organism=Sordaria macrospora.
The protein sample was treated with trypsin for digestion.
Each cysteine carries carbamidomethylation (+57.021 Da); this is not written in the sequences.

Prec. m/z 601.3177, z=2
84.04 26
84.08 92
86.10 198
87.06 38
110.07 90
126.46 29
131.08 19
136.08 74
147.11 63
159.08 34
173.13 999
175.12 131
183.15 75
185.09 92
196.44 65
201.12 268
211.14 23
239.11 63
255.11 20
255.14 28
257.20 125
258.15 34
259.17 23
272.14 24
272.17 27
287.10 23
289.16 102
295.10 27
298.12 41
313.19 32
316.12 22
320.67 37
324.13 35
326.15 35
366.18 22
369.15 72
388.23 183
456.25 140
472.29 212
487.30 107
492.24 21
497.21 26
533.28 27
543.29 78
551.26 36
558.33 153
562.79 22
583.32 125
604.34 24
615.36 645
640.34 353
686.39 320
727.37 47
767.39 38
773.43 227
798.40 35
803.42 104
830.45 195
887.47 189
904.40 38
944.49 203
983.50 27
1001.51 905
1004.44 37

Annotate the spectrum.
m/z 175.12: y(1)
m/z 289.16: y(2)
m/z 388.23: y(3)
m/z 487.30: y(4)
m/z 558.33: y(5)
m/z 615.36: y(6)
m/z 686.39: y(7)
m/z 773.43: y(8)
m/z 830.45: y(9)
m/z 887.47: y(10)
m/z 944.49: y(11)
m/z 1001.51: y(12)
m/z 201.12: b(2)
m/z 258.15: b(3)
m/z 272.14: y(2)-NH3
m/z 983.50: y(12)-H2O
m/z 173.13: a(2)
m/z 131.08: internal SA-CO
m/z 159.08: internal SA
m/z 313.19: internal VVN
m/z 86.10: imm L/I
m/z 87.06: imm N

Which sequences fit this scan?
- SLGGGGSAGAVVNR 0.99

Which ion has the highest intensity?
The annotation at m/z 173.13 is a(2), which stands for the first 2 residues (SL), charge 1+, minus CO.

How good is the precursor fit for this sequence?
-0.2 ppm, based on a calculated m/z of 601.3178.

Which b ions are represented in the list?
b2 and b3.

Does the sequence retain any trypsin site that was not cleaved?
No site was missed.